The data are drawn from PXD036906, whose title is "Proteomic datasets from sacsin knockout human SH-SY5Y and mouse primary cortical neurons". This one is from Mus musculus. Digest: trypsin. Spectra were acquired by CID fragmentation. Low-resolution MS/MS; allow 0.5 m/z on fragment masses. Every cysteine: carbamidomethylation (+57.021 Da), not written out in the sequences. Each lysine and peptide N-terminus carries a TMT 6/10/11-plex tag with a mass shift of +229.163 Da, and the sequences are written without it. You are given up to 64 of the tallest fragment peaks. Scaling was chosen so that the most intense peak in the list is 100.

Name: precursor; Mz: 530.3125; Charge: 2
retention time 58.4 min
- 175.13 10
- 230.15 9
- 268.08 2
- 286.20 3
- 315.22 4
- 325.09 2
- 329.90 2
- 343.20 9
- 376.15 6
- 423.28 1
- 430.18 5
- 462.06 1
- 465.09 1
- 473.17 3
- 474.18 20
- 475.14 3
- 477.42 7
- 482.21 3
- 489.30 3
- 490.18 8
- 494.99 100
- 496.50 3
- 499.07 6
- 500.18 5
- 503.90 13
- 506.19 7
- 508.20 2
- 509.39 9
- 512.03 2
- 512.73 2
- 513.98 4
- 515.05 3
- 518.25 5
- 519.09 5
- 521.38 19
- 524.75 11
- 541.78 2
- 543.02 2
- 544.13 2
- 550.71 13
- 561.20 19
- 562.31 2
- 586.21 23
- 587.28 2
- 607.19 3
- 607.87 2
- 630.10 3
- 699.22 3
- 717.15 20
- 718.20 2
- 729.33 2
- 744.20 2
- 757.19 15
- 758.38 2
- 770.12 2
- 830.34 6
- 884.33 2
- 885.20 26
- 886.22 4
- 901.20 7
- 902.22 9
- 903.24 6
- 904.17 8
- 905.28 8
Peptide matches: {"LSMPVQR": 0.90}
Precursor mass error: -0.5 ppm; Backbone bonds with an ion: 5 of 6; Source protein: E3 ubiquitin-protein ligase HECW1 (Hecw1, Q8K4P8); Location: 301-307; Protein's organism: Mus musculus; Order not shown by the fragments: P4-V5
Assignments: {"175.13": "y1", "315.22": "a1", "343.20": "b1", "430.18": "b2", "499.07": "y4", "521.38": "p-18^2", "561.20": "b3", "562.31": "b3 isotope", "699.22": "y6-18", "717.15": "y6", "718.20": "y6 isotope", "757.19": "b5", "758.38": "b5 isotope", "885.20": "b6", "886.22": "b6 isotope"}